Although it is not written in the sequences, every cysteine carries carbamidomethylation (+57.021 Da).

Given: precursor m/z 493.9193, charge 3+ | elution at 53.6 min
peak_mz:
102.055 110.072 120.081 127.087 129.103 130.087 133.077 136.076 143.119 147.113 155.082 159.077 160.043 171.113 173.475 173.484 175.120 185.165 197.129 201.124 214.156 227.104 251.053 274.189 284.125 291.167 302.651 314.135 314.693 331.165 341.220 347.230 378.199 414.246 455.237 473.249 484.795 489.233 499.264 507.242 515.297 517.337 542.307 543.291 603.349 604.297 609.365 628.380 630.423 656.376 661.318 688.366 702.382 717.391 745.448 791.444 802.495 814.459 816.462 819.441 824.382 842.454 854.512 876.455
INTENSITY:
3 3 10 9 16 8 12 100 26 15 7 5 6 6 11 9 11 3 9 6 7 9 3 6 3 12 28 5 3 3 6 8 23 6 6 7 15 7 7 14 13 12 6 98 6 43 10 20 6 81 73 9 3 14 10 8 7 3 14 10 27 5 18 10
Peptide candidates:
1. GRVTEIYGPESSGK, 99%
Modifications: none
Molecular formula: C63H102N18O23
Theoretical neutral mass: 1478.7365 Da
Precursor mass error: -0.3 ppm
Intensity explained: 68%
Cleavages seen: 9 of 13
From protein: Protein RecA (recA, P62214)
Position in protein: 66-79
Neutral mass: 1478.736 Da
Labelled peaks: 102.06 is imm(E); 127.09 is internal-GP-CO; 129.10 is y1-H2O+; 130.09 is y1-NH3+; 136.08 is imm(Y); 147.11 is y1+; 155.08 is internal-GP; 201.12 is internal-VT; 227.10 is internal-PE; 284.13 is internal-GPE; 291.17 is y3+; 302.65 is y6++; 314.14 is internal-PES; 331.17 is y7++; 378.20 is y4+; 414.25 is b4+; 489.23 is y5-H2O+; 507.24 is y5+; 515.30 is a5+; 543.29 is b5+; 604.30 is y6+; 628.38 is a6+; 656.38 is b6+; 661.32 is y7+; 791.44 is a7+; 819.44 is b7+; 824.38 is y8+; 876.46 is b8+

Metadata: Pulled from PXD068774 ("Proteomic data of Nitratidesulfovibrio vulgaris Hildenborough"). The sample was obtained from Nitratidesulfovibrio vulgaris str. Hildenborough. The study examines how the sulfonamide antibiotic sulfamethoxazole (SMX) affects the physiology and proteome of the sulfate-reducing bacterium Nitratidesulfovibrio vulgaris Hildenborough, which transforms SMX anaerobically. Triplicate cultures grown on hydrogen plus acetate with sulfate, with or without 100 µM SMX, and SMX cultures grown with lactate and sulfate were harvested in stationary phase for label-free shotgun proteomics. Proteolysis: trypsin. Mass spectrometer: Orbitrap Fusion. Fragmentation method: HCD.